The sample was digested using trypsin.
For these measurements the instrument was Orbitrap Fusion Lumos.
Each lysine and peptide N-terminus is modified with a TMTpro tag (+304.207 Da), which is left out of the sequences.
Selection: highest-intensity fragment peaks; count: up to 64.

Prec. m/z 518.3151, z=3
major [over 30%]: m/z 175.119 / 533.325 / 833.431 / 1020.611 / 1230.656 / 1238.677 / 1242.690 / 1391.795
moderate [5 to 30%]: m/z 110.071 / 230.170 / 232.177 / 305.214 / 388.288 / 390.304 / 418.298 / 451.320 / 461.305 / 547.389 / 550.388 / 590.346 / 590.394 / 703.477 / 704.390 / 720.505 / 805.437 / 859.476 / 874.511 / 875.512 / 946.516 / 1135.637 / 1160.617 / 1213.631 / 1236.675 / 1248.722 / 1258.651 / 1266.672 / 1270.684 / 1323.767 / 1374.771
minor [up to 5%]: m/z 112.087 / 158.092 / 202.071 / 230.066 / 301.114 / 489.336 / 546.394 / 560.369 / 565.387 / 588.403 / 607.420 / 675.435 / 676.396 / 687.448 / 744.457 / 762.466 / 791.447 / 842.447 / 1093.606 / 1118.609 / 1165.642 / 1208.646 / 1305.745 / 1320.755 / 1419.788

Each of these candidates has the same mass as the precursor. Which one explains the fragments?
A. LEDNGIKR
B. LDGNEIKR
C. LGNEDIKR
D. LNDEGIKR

B: LDGNEIKR.

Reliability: confident
Fragment matches: y1 (175.12) | y2 (607.42) | y3 (720.51) | y6 (1020.61) | y7 (1135.64) | b1 (418.30) | b2 (533.33) | b3 (590.35) | b4 (704.39) | b5 (833.43) | b6 (946.52) | y1-NH3 (158.09) | y2-NH3 (590.39) | y3-NH3 (703.48) | y7-NH3 (1118.61) | a1 (390.30) | a4 (676.40) | a5 (805.44) | internal GNE (301.11) | internal IK (546.39) | internal EIK (675.44) | Imm-R-NH3 (112.09) | cleaved tag (305.21)